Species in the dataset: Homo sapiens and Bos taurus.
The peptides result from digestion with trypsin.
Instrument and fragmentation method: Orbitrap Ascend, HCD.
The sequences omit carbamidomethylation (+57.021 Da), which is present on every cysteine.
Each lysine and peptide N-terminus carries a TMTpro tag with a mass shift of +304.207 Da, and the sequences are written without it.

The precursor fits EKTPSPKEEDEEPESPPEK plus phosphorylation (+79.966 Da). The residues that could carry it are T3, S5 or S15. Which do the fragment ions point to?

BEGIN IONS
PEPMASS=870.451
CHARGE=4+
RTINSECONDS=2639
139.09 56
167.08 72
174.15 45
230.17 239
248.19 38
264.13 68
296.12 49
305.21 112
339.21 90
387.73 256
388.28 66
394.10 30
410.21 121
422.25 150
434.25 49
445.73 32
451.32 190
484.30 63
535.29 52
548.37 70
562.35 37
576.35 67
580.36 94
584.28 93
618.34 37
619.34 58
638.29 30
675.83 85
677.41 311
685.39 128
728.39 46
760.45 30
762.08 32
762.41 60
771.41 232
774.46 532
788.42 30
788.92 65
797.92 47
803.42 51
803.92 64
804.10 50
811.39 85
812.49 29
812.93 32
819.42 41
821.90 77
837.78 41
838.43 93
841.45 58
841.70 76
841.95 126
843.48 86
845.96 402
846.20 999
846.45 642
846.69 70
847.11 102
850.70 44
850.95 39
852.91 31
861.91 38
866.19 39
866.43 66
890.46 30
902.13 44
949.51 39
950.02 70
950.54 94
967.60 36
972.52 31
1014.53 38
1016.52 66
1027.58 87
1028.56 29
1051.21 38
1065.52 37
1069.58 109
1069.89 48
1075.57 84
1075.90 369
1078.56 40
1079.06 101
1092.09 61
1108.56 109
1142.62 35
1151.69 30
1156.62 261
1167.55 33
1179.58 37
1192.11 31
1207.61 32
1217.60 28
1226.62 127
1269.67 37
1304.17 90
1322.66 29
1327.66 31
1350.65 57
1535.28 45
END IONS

With the modification on S15 there is a fit to b10³⁺ at 685.39, b12³⁺ at 771.41 and b12²⁺ at 1156.62; with it on S5 there is not. Placement on S15 fits b10³⁺ at 685.39, b12³⁺ at 771.41 and b12²⁺ at 1156.62; placement on T3 does not. S15 bears the modification, and the peptide is EKTPSPKEEDEEPES[Phospho]PPEK.

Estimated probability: 0.99
Peak annotations: 305.21 -> cleaved tag, 339.21 -> y3²⁺, 387.73 -> y4²⁺, 394.10 -> int. PES[Phospho], 422.25 -> y5-H3PO4²⁺, 434.25 -> b1, 451.32 -> y1, 484.30 -> b3²⁺, 535.29 -> y7-H3PO4²⁺, 562.35 -> y2-H2O, 576.35 -> b5²⁺, 580.36 -> y2, 584.28 -> y7²⁺, 677.41 -> y3, 685.39 -> b10³⁺, 728.39 -> b11³⁺, 771.41 -> b12³⁺, 774.46 -> y4, 843.48 -> y5-H3PO4, 845.96 -> p-H3PO4⁴⁺, 846.20 -> p-H3PO4⁴⁺ 13C, 846.45 -> p-H3PO4⁴⁺ 13C2, 866.19 -> p-NH3⁴⁺, 967.60 -> b3, 972.52 -> y6-H3PO4, 1027.58 -> b10²⁺, 1069.58 -> y7-H3PO4, 1092.09 -> b11²⁺, 1151.69 -> b5, 1156.62 -> b12²⁺, 1167.55 -> y7, 1207.61 -> y16-H3PO4²⁺, 1269.67 -> b14²⁺, 1304.17 -> b15-H3PO4²⁺, 1327.66 -> y9-H3PO4